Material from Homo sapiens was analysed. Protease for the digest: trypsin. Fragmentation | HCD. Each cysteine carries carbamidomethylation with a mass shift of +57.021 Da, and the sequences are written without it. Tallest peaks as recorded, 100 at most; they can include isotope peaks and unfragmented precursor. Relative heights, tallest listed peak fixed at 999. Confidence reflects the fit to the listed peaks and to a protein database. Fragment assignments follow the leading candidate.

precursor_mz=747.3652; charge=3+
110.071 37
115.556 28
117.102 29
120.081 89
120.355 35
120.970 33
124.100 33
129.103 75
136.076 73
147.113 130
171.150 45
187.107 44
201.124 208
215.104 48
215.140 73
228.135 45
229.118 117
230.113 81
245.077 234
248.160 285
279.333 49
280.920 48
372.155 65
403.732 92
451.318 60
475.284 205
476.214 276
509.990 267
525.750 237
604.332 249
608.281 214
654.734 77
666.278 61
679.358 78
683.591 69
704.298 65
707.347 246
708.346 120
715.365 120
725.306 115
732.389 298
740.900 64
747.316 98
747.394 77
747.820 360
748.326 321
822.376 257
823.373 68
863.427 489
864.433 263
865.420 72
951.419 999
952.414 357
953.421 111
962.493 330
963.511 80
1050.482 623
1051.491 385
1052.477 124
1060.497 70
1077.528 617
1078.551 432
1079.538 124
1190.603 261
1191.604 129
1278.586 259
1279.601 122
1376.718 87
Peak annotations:
110.071  Imm-H
129.103  y1-H2O
147.113  y1
187.107  internal VD-CO
201.124  internal EV-CO
215.104  internal VD
215.140  internal IT
228.135  internal VQ
229.118  internal EV
245.077  internal DE
248.160  y2
475.284  y4
476.214  b8^2
525.750  b9^2
604.332  y5
608.281  b5
707.347  b6
708.346  b6 M+1
715.365  y6-NH3
732.389  y6
822.376  b7
823.373  b7 M+1
863.427  y7
864.433  y7 M+1
951.419  b8
952.414  b8 M+1
953.421  b8 M+2
962.493  y8
1050.482  b9
1051.491  b9 M+1
1060.497  y9-NH3
1077.528  y9
1190.603  y10
1191.604  y10 M+1
1278.586  b11
Putative peptide: HVQN(+0.98)QVDEVIDVMQENITK
Confidence: 0.45
Alternatives: HVQNQ(+0.98)VDEVIDVMQENITK, probability 0.35; HVQ(+0.98)NQVDEVIDVMQENITK, probability 0.20
The site of the modification is ambiguous.
Protein match: Vesicle-associated membrane protein 4 (VAMP4, O75379); Position in protein: 55-73; Taxon: Homo sapiens; Precursor neutral mass: 2239.074 Da